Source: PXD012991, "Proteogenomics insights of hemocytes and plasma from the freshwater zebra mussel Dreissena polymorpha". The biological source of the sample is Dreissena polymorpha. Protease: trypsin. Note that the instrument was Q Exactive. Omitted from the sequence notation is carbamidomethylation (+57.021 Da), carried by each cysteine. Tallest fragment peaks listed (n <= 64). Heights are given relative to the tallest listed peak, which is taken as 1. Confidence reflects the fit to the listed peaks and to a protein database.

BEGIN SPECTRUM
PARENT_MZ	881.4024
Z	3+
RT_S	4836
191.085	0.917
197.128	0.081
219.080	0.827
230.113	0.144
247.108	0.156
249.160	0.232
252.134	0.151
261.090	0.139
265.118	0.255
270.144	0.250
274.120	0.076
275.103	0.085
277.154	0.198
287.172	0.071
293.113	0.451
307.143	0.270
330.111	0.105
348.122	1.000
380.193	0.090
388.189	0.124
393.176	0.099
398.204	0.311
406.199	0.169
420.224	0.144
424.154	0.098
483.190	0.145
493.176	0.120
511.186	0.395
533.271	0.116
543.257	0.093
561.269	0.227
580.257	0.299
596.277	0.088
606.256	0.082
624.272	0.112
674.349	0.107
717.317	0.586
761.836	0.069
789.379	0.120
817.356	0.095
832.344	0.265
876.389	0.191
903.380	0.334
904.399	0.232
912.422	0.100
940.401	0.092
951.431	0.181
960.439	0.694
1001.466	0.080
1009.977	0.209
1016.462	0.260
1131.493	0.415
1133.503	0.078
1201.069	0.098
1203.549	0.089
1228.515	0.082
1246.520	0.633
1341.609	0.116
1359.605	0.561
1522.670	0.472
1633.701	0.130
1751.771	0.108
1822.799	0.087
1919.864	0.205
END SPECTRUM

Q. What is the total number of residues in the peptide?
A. Residues: 22.

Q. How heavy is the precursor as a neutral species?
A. The neutral mass is 2641.185 Da, from (m/z − 1.00728) × 3.

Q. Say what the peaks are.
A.
y2 +CK	307.143
y3 +L	420.224
y4 +C	580.257
y5 +H	717.317
y6 +D	832.344
y7 +A	903.380
y8 +L	1016.462
y9 +D	1131.493
y10 +D	1246.520
y11 +L	1359.605
y12 +Y	1522.670
y12²⁺	761.836
y14 +TQ	1751.771
y14²⁺	876.389
y15 +A	1822.799
y16 +P	1919.864
y16²⁺	960.439
y17²⁺ +V	1009.977
b2 +SM	219.080
b3 +E	348.122
b4 +Y	511.186
b5 +I	624.272
y10-H2O	1228.515
y13-NH3	1633.701
y13-NH3²⁺	817.356
y16-H2O²⁺	951.431
y20-H2O²⁺	1203.549
b3-H2O	330.111
b4-H2O	493.176
b5-H2O	606.256
a2	191.085
a4	483.190
a5	596.277
internal-VP	197.128
internal-TQ	230.113
internal-YI-CO	249.160
internal-PAT-H2O	252.134
internal-ME	261.090
internal-EY-CO	265.118
internal-PAT	270.144
internal-CL	274.120
internal-EY-H2O	275.103
internal-YI	277.154
internal-EY	293.113
internal-EYI-H2O	388.189
internal-TQY	393.176
internal-PATQ	398.204
internal-EYI	406.199
internal-MEY	424.154
internal-PATQY	561.269
internal-PATQYL	674.349

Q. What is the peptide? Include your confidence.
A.
* SMEYIVPATQYLDDLADHCLCK, probability 0.99

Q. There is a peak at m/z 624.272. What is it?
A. The ion observed at m/z 624.272 is b5. It represents the first 5 residues (SMEYI), charge 1+.

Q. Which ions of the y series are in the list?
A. y2, y3, y4, y5, y6, y7, y8, y9, y10, y11, y12, y14, y15, y16 and y17.

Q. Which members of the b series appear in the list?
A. b2, b3, b4 and b5.

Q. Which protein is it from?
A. Transglutaminase-like domain-containing protein (DPMN_169876, A0A9D4DXB5), residues 629 to 650.